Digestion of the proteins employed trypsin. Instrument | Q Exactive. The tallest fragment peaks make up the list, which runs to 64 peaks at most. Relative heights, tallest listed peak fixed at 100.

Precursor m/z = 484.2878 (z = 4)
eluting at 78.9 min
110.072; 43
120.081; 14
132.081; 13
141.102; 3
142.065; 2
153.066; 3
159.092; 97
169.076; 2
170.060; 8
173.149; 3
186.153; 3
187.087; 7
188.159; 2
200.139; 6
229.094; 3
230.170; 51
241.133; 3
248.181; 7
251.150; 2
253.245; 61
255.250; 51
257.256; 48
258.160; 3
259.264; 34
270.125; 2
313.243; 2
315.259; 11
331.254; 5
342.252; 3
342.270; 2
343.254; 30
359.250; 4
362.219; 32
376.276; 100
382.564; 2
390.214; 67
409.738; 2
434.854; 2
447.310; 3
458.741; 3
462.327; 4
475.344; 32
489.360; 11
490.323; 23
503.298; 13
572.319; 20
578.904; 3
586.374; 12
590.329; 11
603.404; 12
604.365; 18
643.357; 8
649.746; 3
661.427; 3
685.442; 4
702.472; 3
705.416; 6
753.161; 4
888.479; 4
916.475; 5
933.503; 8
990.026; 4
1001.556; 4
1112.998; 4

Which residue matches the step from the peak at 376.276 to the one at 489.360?
Observed 113.084, residue mass 113.084, matched to leucine or isoleucine (L/I).

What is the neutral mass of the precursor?
1933.122 Da; that is (m/z − 1.00728) times 4.

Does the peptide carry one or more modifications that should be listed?
Yes. To report: a TMT 6/10/11-plex tag on the N-terminus and a TMT 6/10/11-plex tag on K12.

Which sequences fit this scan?
[TMT6plex]-IFNTNNLWVNLK[TMT6plex] (99%)

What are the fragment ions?
immonium F at 120.081; immonium W at 159.092; intact tag at 230.170; a1 at 315.259; b1 at 343.254; y1-NH3 at 359.250; y1 at 376.276; a2 at 462.327; y2 at 489.360; b2 at 490.323; y3-NH3 at 586.374; y3 at 603.404; b3 at 604.365; y4-NH3 at 685.442; y4 at 702.472; b4 at 705.416; b6-NH3 at 916.475; b6 at 933.503

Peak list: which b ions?
b1, b2, b3, b4 and b6.

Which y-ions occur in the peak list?
y1, y2, y3 and y4.